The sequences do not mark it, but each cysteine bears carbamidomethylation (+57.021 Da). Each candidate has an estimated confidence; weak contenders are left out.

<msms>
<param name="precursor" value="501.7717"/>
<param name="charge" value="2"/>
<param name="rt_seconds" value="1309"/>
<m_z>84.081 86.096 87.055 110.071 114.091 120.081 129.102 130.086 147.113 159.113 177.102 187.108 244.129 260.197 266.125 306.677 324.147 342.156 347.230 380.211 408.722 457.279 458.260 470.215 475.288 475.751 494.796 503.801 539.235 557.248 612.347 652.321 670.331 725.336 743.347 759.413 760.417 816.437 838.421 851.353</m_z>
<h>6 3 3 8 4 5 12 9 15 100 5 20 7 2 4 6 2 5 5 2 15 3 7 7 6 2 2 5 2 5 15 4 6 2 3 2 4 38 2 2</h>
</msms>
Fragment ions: a2 = 159.11 | y7 = 816.44 | b2 = 187.11 | y1 = 147.11 | y5 = 612.35 | y7 2+ = 408.72 | y1-H2O = 129.10 | y1-NH3 = 130.09 | Imm-H = 110.07 | internal-GFHQ = 470.22 | y8 2+ = 458.26 | b3 = 244.13 | Imm-K-NH3 = 84.08 | y4 = 475.29 | y5 2+ = 306.68 | Imm-F = 120.08 | internal-GFH = 342.16 | y3 = 347.23 | internal-HQ = 266.13 | b7 = 743.35 | y4-H2O = 457.28 | Imm-L/I = 86.10 | y6 2+ = 380.21 | y6 = 759.41 | y2 = 260.20 | b7-H2O = 725.34 | b8-H2O = 838.42
Sequence: SVGFHQSLK
Estimated confidence: 99%
Runners-up: nothing close
Mods: none
Chemical formula: C45H71N13O13
Calculated monoisotopic mass: 1001.5294 Da
Precursor mass error: -0.6 ppm
Explained intensity: 87%
Bond coverage: 8 of 8
Termini: one end was not made by the enzyme
Order taken from the database: none

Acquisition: Material from Prevotella intermedia ATCC 25611 = DSM 20706 was analysed. Sample details: strain: ATCC 25611. Protease: trypsin. Recorded on Orbitrap Fusion Lumos.